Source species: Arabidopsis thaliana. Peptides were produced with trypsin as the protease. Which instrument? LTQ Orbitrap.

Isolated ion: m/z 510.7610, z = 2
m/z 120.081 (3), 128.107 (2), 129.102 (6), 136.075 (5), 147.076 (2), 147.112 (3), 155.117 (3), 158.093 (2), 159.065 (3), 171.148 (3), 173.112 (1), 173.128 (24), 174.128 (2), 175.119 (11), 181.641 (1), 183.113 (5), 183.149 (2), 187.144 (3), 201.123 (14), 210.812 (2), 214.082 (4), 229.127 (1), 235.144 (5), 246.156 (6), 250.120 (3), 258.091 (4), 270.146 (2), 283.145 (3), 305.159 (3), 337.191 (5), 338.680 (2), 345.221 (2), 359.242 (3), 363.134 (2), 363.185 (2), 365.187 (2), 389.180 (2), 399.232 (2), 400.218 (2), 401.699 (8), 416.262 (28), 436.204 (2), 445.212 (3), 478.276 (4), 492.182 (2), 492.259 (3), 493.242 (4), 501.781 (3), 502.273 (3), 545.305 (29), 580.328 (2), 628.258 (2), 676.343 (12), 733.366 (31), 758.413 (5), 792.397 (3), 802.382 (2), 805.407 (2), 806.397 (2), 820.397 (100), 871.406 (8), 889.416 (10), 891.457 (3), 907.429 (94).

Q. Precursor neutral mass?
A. 1019.507 Da [(m/z − 1.00728) × 2].

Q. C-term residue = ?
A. It is arginine (R).

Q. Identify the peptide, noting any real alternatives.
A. ISSGMEGIAR (99%)

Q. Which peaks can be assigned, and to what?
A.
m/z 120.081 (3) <unassigned>, 128.107 (2) <unassigned>, 129.102 (6) <unassigned>, 136.075 (5) <unassigned>, 147.076 (2) <unassigned>, 147.112 (3) <unassigned>, 155.117 (3) <unassigned>, 158.093 (2) <y1-NH3+>, 159.065 (3) <unassigned>, 171.148 (3) <unassigned>, 173.112 (1) <unassigned>, 173.128 (24) <a2+>, 174.128 (2) <unassigned>, 175.119 (11) <y1+>, 181.641 (1) <unassigned>, 183.113 (5) <b2-H2O+>, 183.149 (2) <unassigned>, 187.144 (3) <unassigned>, 201.123 (14) <b2+>, 210.812 (2) <unassigned>, 214.082 (4) <unassigned>, 229.127 (1) <y2-NH3+>, 235.144 (5) <unassigned>, 246.156 (6) <y2+>, 250.120 (3) <unassigned>, 258.091 (4) <unassigned>, 270.146 (2) <b3-H2O+>, 283.145 (3) <unassigned>, 305.159 (3) <unassigned>, 337.191 (5) <unassigned>, 338.680 (2) <y6++>, 345.221 (2) <unassigned>, 359.242 (3) <y3+>, 363.134 (2) <int SSGM>, 363.185 (2) <unassigned>, 365.187 (2) <unassigned>, 389.180 (2) <unassigned>, 399.232 (2) <y4-NH3+>, 400.218 (2) <unassigned>, 401.699 (8) <y8-H2O++>, 416.262 (28) <y4+>, 436.204 (2) <unassigned>, 445.212 (3) <y9-H2O++>, 478.276 (4) <unassigned>, 492.182 (2) <unassigned>, 492.259 (3) <unassigned>, 493.242 (4) <unassigned>, 501.781 (3) <unassigned>, 502.273 (3) <unassigned>, 545.305 (29) <y5+>, 580.328 (2) <unassigned>, 628.258 (2) <unassigned>, 676.343 (12) <y6+>, 733.366 (31) <y7+>, 758.413 (5) <unassigned>, 792.397 (3) <unassigned>, 802.382 (2) <y8-H2O+>, 805.407 (2) <unassigned>, 806.397 (2) <unassigned>, 820.397 (100) <y8+>, 871.406 (8) <unassigned>, 889.416 (10) <y9-H2O+>, 891.457 (3) <unassigned>, 907.429 (94) <y9+>.

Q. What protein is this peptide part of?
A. Small ribosomal subunit protein uS3c (rps3, P56798), residues 53 to 62.

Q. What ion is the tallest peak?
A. The signal at m/z 820.397 corresponds to y8+, namely the last 8 residues (SGMEGIAR), charge 1+.